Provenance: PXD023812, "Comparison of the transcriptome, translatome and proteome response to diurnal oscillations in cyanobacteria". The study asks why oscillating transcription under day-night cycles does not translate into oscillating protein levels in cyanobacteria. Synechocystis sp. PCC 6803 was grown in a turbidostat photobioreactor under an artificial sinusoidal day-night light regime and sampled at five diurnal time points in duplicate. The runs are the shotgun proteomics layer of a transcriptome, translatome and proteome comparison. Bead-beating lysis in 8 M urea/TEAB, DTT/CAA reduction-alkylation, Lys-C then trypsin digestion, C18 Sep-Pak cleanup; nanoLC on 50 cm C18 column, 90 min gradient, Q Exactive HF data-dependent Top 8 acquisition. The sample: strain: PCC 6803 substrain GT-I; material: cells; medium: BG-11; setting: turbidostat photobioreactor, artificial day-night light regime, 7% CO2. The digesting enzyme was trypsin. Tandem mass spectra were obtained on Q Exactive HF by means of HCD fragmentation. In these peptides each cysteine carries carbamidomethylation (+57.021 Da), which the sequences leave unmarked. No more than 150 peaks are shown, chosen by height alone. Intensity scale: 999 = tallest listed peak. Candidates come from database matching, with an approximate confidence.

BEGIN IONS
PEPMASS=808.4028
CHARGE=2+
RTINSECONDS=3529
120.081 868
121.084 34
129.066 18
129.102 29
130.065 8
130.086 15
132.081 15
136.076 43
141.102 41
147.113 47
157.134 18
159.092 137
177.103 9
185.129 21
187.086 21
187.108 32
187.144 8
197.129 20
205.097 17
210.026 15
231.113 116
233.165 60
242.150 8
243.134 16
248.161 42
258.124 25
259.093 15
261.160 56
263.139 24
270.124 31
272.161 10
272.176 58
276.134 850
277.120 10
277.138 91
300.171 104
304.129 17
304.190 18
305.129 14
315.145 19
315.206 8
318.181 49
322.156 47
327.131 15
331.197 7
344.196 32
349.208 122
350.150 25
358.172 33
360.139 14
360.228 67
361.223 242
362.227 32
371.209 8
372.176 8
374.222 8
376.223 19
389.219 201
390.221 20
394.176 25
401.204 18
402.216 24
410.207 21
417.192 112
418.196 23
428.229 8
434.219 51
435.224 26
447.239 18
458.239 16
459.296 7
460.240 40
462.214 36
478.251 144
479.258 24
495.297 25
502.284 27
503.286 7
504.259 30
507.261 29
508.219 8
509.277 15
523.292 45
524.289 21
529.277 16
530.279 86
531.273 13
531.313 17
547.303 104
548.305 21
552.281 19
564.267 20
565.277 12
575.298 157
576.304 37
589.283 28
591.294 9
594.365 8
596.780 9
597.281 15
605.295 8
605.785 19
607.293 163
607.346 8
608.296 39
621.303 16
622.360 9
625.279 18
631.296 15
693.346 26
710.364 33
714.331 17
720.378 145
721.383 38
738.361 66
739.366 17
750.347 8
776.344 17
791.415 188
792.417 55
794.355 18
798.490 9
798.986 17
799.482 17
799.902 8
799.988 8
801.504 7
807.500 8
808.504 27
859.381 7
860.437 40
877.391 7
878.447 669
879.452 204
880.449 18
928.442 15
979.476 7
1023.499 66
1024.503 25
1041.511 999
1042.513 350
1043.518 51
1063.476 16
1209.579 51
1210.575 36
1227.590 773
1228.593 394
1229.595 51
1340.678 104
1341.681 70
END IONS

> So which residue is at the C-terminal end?
K (lysine).

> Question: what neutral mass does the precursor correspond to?
1614.791 Da [(m/z − 1.00728) × 2].

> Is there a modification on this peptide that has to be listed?
No reportable modification.

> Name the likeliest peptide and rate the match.
AGFLWYSALEETTK
Assignment confidence: very strong, 99%
Close rivals: none close

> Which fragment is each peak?
120.081 -> Imm-F, 121.084 -> Imm-F M+1, 129.066 -> b(2), 129.102 -> y(1)-H2O, 130.086 -> y(1)-NH3, 136.076 -> Imm-Y, 147.113 -> y(1), 157.134 -> int(AL-CO), 159.092 -> Imm-W, 177.103 -> int(GF-CO), 185.129 -> int(AL), 205.097 -> int(GF), 233.165 -> int(FL-CO), 243.134 -> int(LE), 248.161 -> y(2), 258.124 -> b(3)-H2O, 259.093 -> int(EE), 261.160 -> int(FL), 272.161 -> int(SAL), 272.176 -> int(LW-CO), 276.134 -> b(3), 277.138 -> b(3) M+1, 300.171 -> int(LW), 318.181 -> int(GFL), 322.156 -> int(WY-CO), 331.197 -> y(3)-H2O, 349.208 -> y(3), 350.150 -> int(WY), 360.139 -> int(EET), 361.223 -> a(4), 362.227 -> a(4) M+1, 371.209 -> b(4)-H2O, 372.176 -> int(LEE), 389.219 -> b(4), 390.221 -> b(4) M+1, 401.204 -> int(SALE), 435.224 -> int(YSAL), 447.239 -> int(FLW), 460.240 -> y(4)-H2O, 478.251 -> y(4), 479.258 -> y(4) M+1, 504.259 -> int(GFLW), 508.219 -> int(WYSA), 547.303 -> a(5), 548.305 -> a(5) M+1, 575.298 -> b(5), 576.304 -> b(5) M+1, 589.283 -> y(5)-H2O, 605.295 -> y(10)-H2O(2+), 605.785 -> y(10)-NH3(2+), 607.293 -> y(5), 608.296 -> y(5) M+1, 710.364 -> a(6), 720.378 -> y(6), 721.383 -> y(6) M+1, 738.361 -> b(6), 739.366 -> b(6) M+1, 791.415 -> y(7), 792.417 -> y(7) M+1, 860.437 -> y(8)-H2O, 878.447 -> y(8), 879.452 -> y(8) M+1, 880.449 -> y(8) M+2, 1023.499 -> y(9)-H2O, 1024.503 -> y(9)-H2O M+1, 1041.511 -> y(9), 1042.513 -> y(9) M+1, 1043.518 -> y(9) M+2, 1209.579 -> y(10)-H2O, 1210.575 -> y(10)-H2O M+1, 1227.590 -> y(10), 1228.593 -> y(10) M+1, 1229.595 -> y(10) M+2, 1340.678 -> y(11), 1341.681 -> y(11) M+1

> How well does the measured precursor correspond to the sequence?
The theoretical value, m/z 808.4038, yields a relative error of -1.2 ppm.

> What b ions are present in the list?
b2, b3, b4, b5 and b6.